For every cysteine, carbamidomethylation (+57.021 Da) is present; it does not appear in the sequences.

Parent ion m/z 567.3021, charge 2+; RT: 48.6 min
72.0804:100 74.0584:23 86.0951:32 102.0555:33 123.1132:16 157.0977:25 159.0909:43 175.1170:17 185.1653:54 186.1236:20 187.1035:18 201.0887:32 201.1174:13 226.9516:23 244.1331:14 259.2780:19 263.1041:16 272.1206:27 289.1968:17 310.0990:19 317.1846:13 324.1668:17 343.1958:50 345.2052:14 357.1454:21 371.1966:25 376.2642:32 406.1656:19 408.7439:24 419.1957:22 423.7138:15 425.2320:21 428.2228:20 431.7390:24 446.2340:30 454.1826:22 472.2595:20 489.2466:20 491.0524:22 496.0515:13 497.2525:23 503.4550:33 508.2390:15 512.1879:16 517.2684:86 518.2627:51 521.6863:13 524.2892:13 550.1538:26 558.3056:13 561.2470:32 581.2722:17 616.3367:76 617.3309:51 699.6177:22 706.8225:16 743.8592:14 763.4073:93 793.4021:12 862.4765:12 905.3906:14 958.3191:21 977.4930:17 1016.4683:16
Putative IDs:
1. VGDVFVAEAAR - very strong, 99%
Modified residues: none
Formula: C50H80N14O16
Error: +1.7 ppm
Share of listed intensity explained: 46%
Bond coverage: 7 of 10
Observed mass: 1132.590 Da
Ion assignments:
y1 175.12
y4 446.23
y5 517.27
y6 616.34
y7 763.41
y8 862.48
y8++ 431.74
y9 977.49
y9++ 489.25
b2 157.10
b3 272.12
b4 371.20
b5 518.26
b6 617.33
y4-H2O 428.22
a3 244.13
a4 343.20
p-H2O++ 558.31
imm V 72.08
imm E 102.06

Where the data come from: In terms of species, the sample is from Haloferax mediterranei ATCC 33500. Conditions of this sample: strain: R-4 (ATCC 33500); material: membrane fraction (detergent micelles); genotype: wild type; treatment: anaerobic with 50 mM nitrate (denitrifying); time: 6 days anaerobic incubation; medium: 20% salt water with 0.5% yeast extract; extract: Triton X-100 solubilised membrane proteins; method: reversed-phase peptide LC, positive ESI QTOF, Auto MS/MS. Protease: trypsin. Fragmentation method: CID.